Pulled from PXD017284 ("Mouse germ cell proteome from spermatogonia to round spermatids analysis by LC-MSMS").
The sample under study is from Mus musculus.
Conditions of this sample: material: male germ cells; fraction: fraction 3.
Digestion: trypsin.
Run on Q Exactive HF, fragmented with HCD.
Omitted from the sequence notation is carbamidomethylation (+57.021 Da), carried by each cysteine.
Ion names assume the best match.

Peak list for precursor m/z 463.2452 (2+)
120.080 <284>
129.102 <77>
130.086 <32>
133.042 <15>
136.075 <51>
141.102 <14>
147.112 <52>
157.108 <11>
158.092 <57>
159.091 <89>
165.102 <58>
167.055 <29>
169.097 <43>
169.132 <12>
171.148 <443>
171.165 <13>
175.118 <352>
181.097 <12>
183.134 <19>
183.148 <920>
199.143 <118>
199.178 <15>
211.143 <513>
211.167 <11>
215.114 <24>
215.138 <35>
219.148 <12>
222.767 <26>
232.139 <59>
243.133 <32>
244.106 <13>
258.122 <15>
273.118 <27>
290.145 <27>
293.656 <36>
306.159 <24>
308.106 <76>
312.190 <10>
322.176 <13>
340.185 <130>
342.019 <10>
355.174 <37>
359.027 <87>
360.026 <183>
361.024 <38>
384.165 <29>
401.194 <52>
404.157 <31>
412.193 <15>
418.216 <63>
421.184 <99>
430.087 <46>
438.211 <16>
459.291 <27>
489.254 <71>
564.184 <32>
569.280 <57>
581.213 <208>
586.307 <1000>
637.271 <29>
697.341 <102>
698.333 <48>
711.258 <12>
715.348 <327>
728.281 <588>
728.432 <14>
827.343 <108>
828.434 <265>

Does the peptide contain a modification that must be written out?
No, nothing to report.

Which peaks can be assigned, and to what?
586.307 = y5; 183.148 = a2; 211.143 = b2; 175.118 = y1; 715.348 = y6; 828.434 = y7; 340.185 = b3; 697.341 = y6-H2O; 159.091 = imm(W); 489.254 = y4; 418.216 = y3; 232.139 = y2; 569.280 = y5-NH3; 158.092 = y1-NH3; 401.194 = y3-NH3; 169.097 = internal PA; 355.174 = internal PAW; 293.656 = y5++; 215.138 = internal LE-CO; 243.133 = internal LE; 215.114 = y2-NH3; 258.122 = internal AW; 412.193 = internal PAWG; 141.102 = internal PA-CO; 244.106 = internal WG; 322.176 = b3-H2O; 157.108 = y1-H2O; 312.190 = a3

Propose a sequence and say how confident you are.
PLEPAWGR, 99%

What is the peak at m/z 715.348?
The ion y6 gives the peak at m/z 715.348; it corresponds to the last 6 residues (EPAWGR), charge 1+.